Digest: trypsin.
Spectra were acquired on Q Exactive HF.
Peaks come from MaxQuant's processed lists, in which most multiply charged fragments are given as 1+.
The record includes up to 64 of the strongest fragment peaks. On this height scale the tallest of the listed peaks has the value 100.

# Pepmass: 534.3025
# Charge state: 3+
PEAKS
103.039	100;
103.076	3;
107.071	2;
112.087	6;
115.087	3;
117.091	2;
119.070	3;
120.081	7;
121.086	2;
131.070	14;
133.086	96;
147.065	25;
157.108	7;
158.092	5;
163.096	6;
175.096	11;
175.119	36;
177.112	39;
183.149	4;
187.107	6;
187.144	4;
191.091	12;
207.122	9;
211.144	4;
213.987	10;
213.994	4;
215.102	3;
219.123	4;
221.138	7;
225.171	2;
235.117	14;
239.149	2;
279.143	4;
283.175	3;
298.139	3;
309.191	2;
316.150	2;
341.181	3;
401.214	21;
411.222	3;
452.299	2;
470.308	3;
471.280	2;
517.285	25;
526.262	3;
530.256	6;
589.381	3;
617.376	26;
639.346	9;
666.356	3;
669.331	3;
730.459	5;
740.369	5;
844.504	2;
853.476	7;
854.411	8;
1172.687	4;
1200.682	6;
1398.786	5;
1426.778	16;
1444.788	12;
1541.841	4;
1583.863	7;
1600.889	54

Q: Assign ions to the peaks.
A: 175.119 [y_1 +R], 401.214 [y_3 +PE], 530.256 [y_4 +E], 666.356 [y_11²⁺], 1444.788 [y_12 +L], 470.308 [b_4], 617.376 [b_5 +F], 309.191 [b_5²⁺], 730.459 [b_6 +I], 844.504 [b_7 +N], 1200.682 [b_10 +ARE], 1426.778 [b_12 +PE], 157.108 [y_1-H2O], 158.092 [y_1-NH3], 669.331 [y_5-NH3], 740.369 [y_6-NH3], 854.411 [y_7-NH3], 452.299 [b_4-H2O], 589.381 [a_5], 1172.687 [a_10], 1398.786 [a_12], 1600.889 [parent], 112.087 [imm(R-NH3)], 120.081 [imm(F)]

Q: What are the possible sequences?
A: RLLSFINAREPER (prob. 99%)

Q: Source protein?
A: Small ribosomal subunit protein uS15 (rpsO, P72866), residues 65 to 77.